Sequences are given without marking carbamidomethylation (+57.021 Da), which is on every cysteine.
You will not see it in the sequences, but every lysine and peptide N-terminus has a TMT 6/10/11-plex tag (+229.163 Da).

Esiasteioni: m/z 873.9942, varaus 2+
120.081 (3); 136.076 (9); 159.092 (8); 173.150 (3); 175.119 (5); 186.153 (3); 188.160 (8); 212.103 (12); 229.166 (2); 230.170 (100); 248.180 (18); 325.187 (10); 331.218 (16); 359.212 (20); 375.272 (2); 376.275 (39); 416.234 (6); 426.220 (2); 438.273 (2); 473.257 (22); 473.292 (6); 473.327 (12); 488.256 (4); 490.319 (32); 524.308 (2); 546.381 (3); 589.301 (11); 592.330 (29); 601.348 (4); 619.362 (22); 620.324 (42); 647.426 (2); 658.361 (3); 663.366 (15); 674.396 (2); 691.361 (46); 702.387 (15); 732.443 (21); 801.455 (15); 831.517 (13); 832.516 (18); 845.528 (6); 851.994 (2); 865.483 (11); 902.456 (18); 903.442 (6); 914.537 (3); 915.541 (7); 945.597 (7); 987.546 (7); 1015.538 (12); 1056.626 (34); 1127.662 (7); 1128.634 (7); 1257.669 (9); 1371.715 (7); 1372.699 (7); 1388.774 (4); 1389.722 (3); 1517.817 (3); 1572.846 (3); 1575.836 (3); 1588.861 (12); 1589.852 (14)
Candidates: {"EGGFAPNILENK": 0.99}
Mods: only the fixed ones
Matched intensity: 71%
Protein's organism: Homo sapiens
Fragment assignments: tag ion (230.170), b5 (691.361), b4 (620.324), y1 (376.275), y7 (1056.626), y2 (490.319), a4 (592.330), b3 (473.257), y3 (619.362), y4 (732.443), b1 (359.212), b7 (902.456), a1 (331.218), a5 (663.366), internal PN (212.103), b8 (1015.538), prec-NH3 2+ (865.483), internal PNI (325.187), b10 (1257.669), b11 (1371.715), b9 (1128.634), a8 (987.546), y8 (1127.662), y5 (845.528), b2 (416.234), y2-NH3 (473.292), y11 (1388.774), y3-H2O (601.348), Imm-F (120.081), internal PNIL (438.273)

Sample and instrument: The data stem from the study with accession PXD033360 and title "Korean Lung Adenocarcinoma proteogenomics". The material is from Homo sapiens. The sample: material: lung tissue; clinical group: never-smoker lung adenocarcinoma without EGFR or ALK alteration; extract: tryptic peptides, high-pH reversed-phase fraction, global proteome; fraction: 17. Digestion was done with trypsin. Precursors were fragmented using HCD; instrument: Q Exactive.